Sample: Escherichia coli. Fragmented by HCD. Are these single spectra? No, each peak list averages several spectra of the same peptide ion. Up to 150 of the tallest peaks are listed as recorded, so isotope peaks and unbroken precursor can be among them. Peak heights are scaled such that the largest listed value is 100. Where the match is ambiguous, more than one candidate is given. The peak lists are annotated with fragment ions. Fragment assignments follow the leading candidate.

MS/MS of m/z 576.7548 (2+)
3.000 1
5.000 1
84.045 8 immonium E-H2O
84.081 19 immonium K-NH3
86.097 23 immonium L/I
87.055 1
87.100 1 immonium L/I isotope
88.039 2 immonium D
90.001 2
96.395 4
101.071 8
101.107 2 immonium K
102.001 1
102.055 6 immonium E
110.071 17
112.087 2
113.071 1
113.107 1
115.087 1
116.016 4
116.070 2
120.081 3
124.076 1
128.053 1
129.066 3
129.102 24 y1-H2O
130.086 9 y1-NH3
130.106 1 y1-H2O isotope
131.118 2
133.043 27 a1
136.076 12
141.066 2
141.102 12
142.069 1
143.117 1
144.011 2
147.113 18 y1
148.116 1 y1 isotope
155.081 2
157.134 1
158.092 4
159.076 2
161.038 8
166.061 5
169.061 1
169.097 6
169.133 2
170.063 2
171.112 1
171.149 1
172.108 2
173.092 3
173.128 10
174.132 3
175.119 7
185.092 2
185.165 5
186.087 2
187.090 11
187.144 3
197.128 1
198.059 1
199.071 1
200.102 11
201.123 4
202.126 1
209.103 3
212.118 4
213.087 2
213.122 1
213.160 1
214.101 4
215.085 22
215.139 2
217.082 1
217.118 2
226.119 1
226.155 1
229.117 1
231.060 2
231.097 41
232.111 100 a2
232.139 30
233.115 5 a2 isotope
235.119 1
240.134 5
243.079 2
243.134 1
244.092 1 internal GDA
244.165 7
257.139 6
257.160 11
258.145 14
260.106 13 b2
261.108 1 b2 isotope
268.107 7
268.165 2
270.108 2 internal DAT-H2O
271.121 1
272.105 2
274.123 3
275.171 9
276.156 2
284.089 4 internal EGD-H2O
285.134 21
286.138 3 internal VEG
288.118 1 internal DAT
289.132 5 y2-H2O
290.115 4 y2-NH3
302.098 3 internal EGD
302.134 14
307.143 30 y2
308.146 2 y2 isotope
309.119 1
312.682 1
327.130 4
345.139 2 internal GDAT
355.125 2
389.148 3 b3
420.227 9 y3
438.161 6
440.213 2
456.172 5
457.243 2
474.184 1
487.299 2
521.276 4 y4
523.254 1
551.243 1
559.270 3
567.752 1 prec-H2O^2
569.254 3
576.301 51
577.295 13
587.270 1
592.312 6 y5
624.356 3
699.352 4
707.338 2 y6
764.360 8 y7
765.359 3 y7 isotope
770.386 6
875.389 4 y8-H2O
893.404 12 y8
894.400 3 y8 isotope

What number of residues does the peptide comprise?
Residues: 10.

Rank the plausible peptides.
C(+57.02)VEGDATLC(+57.02)K, probability 0.99

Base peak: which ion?
Peak m/z 232.111 -> a2: the first 2 residues (CV), charge 1+, minus CO.